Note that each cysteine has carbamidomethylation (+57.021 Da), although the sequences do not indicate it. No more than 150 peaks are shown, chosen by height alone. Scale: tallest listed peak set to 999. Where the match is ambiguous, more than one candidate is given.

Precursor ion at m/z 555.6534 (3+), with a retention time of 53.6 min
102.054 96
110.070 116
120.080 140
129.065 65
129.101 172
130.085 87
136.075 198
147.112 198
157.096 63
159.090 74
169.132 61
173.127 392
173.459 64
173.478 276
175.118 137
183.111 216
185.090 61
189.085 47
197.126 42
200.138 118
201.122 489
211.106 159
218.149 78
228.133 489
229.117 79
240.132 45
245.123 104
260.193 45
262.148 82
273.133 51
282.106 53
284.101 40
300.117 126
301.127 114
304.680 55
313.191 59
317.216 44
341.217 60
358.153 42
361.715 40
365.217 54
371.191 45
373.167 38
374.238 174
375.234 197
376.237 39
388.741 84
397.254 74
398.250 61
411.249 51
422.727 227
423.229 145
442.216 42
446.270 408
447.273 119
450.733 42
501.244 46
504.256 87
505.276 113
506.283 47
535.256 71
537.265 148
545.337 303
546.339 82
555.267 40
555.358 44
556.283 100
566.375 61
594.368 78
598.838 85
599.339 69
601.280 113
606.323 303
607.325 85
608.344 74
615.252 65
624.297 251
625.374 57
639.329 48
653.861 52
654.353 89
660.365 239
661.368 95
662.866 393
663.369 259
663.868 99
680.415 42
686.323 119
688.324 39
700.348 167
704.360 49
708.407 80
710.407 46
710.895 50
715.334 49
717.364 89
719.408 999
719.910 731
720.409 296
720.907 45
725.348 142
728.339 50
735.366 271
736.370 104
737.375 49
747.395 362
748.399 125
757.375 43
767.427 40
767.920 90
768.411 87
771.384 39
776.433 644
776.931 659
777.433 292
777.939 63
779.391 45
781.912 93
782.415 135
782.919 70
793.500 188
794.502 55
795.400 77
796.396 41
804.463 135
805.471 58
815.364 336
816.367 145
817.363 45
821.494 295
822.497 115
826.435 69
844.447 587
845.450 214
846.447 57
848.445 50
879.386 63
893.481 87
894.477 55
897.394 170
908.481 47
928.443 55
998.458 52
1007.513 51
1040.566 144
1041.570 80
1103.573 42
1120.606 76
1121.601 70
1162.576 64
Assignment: LNLQRPVPSDVAISR, very strong
Elemental formula: C72H125N23O22
Theoretical neutral mass: 1663.9370 Da
Mass error: +0.9 ppm
Bond coverage: 14 of 14
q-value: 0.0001
Protein's organism: Labeo rohita
Neutral mass: 1663.938 Da
What each peak is: 157.096 PS-28 internal; 169.132 PV-28 internal; 173.127 IS-28 internal; 175.118 y(1); 183.111 IS-18 internal; 185.090 PS internal; 197.126 PV internal; 200.138 a(2); 201.122 IS internal; 211.106 b(2)-17; 228.133 b(2); 245.123 y(2)-17; 262.148 y(2); 282.106 PSD-18 internal; 300.117 PSD internal; 304.680 b(5)-17^2+; 313.191 b(5)^2+; 341.217 b(3); 361.715 b(6)^2+; 373.167 SDVA internal; 375.234 y(3); 376.237 y(3) isotope; 398.250 LQR internal; 411.249 b(7)^2+; 422.727 y(8)^2+; 423.229 y(8)^2+ isotope; 446.270 y(4); 447.273 y(4) isotope; 545.337 y(5); 546.339 y(5) isotope; 598.838 y(11)^2+; 599.339 y(11)^2+ isotope; 608.344 b(5)-17; 625.374 b(5); 653.861 y(12)-18^2+; 654.353 y(12)-17^2+; 660.365 y(6); 661.368 y(6) isotope; 662.866 y(12)^2+; 663.369 y(12)^2+ isotope; 663.868 y(12)^2+ 2nd isotope; 710.407 y(13)-18^2+; 710.895 y(13)-17^2+; 719.408 y(13)^2+; 719.910 y(13)^2+ isotope; 720.409 y(13)^2+ 2nd isotope; 720.907 y(13)^2+ 3rd isotope; 747.395 y(7); 748.399 y(7) isotope; 767.427 y(14)-18^2+; 767.920 y(14)-17^2+; 776.433 y(14)^2+; 776.931 y(14)^2+ isotope; 777.433 y(14)^2+ 2nd isotope; 777.939 y(14)^2+ 3rd isotope; 793.500 a(7); 794.502 a(7) isotope; 804.463 b(7)-17; 805.471 b(7)-17 isotope; 821.494 b(7); 822.497 b(7) isotope; 826.435 y(8)-18; 844.447 y(8); 845.450 y(8) isotope; 846.447 y(8) 2nd isotope; 1040.566 y(10); 1041.570 y(10) isotope; 1103.573 b(10)-17; 1120.606 b(10); 1121.601 b(10) isotope
Likely also present: DLEKDVAGDTSGDFAK (3+, m/z 556.60): 147.112 y(1); 218.149 y(2); 229.117 b(2); 365.217 y(3); 537.265 y(5); 601.280 b(5); 624.297 y(6); 700.348 b(6); 771.384 b(7); 897.394 y(9)

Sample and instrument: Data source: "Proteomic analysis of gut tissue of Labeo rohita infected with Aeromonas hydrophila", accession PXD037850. The sample was sourced from Labeo rohita. Proteomic comparison of intestine tissue of Labeo rohita (rohu) infected with Aeromonas hydrophila versus PBS-injected controls, sampled 48 hours after challenge. Label-free discovery proteomics on four pooled samples per group, with targeted SRM validation. Proteolysis: trypsin. Setup: Orbitrap Fusion, HCD.